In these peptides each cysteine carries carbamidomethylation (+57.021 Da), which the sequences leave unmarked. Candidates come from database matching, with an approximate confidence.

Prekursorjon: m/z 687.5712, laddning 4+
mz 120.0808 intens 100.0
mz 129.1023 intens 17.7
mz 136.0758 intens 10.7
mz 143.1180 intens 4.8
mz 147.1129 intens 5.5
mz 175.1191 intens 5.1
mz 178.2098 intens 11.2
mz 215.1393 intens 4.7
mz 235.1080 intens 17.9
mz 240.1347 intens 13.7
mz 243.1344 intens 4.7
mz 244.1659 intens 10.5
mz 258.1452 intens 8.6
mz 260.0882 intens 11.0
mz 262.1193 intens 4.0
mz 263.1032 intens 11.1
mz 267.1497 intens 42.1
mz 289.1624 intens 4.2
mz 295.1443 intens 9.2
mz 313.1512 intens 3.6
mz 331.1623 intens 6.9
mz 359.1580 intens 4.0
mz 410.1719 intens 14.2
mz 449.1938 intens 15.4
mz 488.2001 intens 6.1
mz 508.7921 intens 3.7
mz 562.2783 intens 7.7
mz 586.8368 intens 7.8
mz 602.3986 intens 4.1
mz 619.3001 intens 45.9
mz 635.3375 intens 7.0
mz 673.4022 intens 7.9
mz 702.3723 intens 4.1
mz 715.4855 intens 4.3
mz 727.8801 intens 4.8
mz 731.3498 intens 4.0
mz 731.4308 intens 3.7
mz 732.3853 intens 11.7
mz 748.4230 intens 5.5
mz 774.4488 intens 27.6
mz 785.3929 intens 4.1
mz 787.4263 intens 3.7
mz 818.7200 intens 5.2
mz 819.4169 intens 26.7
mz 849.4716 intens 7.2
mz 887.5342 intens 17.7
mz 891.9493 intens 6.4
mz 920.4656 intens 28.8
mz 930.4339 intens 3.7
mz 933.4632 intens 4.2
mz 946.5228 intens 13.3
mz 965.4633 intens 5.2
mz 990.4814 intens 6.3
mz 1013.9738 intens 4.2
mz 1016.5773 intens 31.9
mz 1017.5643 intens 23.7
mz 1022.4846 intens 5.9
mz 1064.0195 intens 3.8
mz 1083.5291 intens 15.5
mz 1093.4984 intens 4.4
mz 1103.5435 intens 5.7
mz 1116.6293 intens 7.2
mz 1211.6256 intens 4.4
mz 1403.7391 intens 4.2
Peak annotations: {"175.12": "y1 +R", "289.16": "y3 +GG", "449.19": "y4 +C", "562.28": "y5 +I", "619.30": "y6 +G", "732.39": "y7 +I", "819.42": "y8 +S", "920.47": "y9 +T", "1083.53": "y10 +Y", "1211.63": "y11 +K", "727.88": "y13²⁺ +KD", "785.39": "y14²⁺ +D", "891.95": "y16²⁺ +NV", "965.46": "y17²⁺ +M(ox)", "1022.48": "y18²⁺ +N", "295.14": "b2 +FF", "410.17": "b3 +D", "1093.50": "b18²⁺", "933.46": "y17-CH4SO²⁺", "990.48": "y18-CH4SO²⁺", "1013.97": "y18-NH3²⁺", "267.15": "a2", "235.11": "internal FD-CO", "240.13": "internal SIG-H2O", "258.15": "internal SIG", "262.12": "internal FN", "263.10": "internal FD", "359.16": "internal DKD", "120.08": "F immonium", "136.08": "Y immonium"}
Best match: FFDFFNM(ox)NVDKDKYTSIGICGGR
Confidence: 99%
Calculated monoisotopic mass: 2746.2520 Da | Residues the ladder does not order: N8-V9, K11-D12

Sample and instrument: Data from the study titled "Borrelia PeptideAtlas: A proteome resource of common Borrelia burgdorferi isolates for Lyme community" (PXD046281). Origin (species): Borreliella burgdorferi. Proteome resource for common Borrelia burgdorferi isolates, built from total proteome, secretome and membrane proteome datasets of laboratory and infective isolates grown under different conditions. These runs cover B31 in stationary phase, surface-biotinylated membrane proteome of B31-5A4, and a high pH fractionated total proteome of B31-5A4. Sample conditions: run type: fraction series; strain: B31-5A4; extract: total proteome, high pH reversed-phase fractionation; fraction: fraction 1.